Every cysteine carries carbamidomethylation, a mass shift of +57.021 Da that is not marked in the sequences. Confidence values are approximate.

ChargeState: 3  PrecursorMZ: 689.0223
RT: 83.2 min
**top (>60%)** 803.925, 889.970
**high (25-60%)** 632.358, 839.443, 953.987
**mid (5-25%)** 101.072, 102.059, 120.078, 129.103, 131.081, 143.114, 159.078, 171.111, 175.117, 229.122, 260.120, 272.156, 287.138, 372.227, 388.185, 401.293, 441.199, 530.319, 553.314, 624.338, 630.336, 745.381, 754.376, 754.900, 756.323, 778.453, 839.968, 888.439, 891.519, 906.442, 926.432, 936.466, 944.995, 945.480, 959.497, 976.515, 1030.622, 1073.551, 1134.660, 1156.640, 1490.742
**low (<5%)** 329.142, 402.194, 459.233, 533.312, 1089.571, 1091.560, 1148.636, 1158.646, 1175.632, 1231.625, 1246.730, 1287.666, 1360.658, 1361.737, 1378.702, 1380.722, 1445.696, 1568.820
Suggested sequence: SAQTAVEDSERIFTELIR
Estimated probability: 50%
Lower-ranked matches: SAQTAVEDSERIFTEIIR, probability 50%
These differ only by I and L, which have the same mass.
Neutral mass: 2064.045 Da
Peak annotations under the best match: 101.07 is imm. Q, 120.08 is imm. F, 131.08 is a2, 159.08 is b2, 175.12 is y1, 287.14 is b3, 388.19 is b4, 401.29 is y3, 632.36 is y10++, 745.38 is y12-H2O++, 778.45 is y6, 803.93 is y13++, 839.44 is y14++, 889.97 is y15++, 891.52 is y7, 945.00 is y16-H2O++, 945.48 is y16-NH3++, 953.99 is y16++, 1030.62 is y8-NH3, 1158.65 is y9-H2O, 1490.74 is y12-NH3

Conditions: The sample was obtained from Cyprinus carpio. Proteolysis was carried out with trypsin. Instrument | TripleTOF 5600.